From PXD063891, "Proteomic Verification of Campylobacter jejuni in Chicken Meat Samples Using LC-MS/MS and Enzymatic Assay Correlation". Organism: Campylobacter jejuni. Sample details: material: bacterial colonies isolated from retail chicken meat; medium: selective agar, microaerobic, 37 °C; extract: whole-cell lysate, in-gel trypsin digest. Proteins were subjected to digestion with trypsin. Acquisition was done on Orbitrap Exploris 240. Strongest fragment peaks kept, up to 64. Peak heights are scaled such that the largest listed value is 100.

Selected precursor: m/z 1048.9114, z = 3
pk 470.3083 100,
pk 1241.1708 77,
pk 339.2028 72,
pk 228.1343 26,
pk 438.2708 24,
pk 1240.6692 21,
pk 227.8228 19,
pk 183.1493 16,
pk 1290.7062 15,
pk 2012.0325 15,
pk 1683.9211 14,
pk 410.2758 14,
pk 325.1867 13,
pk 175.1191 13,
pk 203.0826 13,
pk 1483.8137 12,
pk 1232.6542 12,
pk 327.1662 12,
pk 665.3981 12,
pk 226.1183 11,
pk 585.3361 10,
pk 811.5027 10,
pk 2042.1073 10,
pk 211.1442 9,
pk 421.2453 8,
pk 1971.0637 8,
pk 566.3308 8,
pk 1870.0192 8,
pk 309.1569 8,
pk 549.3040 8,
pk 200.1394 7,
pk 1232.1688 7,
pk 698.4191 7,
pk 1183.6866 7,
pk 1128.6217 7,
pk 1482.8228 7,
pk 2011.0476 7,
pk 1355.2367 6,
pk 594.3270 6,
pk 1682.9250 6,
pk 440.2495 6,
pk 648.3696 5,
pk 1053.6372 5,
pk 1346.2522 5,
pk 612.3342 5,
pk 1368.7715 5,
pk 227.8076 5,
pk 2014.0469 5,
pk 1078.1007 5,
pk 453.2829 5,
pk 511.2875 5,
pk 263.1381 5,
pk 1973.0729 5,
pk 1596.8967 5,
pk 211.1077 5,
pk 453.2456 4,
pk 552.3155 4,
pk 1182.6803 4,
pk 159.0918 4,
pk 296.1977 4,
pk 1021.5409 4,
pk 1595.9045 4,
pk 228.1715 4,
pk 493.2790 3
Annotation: 159.0918 imm W, 175.1191 y(1), 183.1493 int PL-CO, 200.1394 a(2), 211.1077 b(2)-NH3, 211.1442 int PL, 226.1183 int PQ, 228.1343 b(2), 296.1977 int PVV, 309.1569 int PQT-H2O, 325.1867 b(3), 327.1662 int PQT, 339.2028 int PLQ, 410.2758 a(4), 421.2453 b(4)-NH3, 438.2708 b(4), 440.2495 int PQTI, 453.2456 int NPLQ, 453.2829 y(4)-NH3, 470.3083 y(4), 511.2875 int PQTIA, 549.3040 b(5)-NH3, 566.3308 b(5), 585.3361 y(5), 612.3342 int PQTIAT, 648.3696 b(6)-NH3, 665.3981 b(6), 698.4191 y(6), 811.5027 y(7), 1053.6372 y(9), 1182.6803 y(10), 1240.6692 y(21) 2+, 1368.7715 y(11), 1595.9045 y(13), 1596.8967 y(13) 13C, 1682.9250 y(14)
Proposed peptide: LNPLQVPQTIATWSLNWENKIIDPVVR
Certainty: medium
Other possibilities: LNPIQVPQTIATWSLNWENKIIDPVVR - very low
Measured neutral mass: 3143.712 Da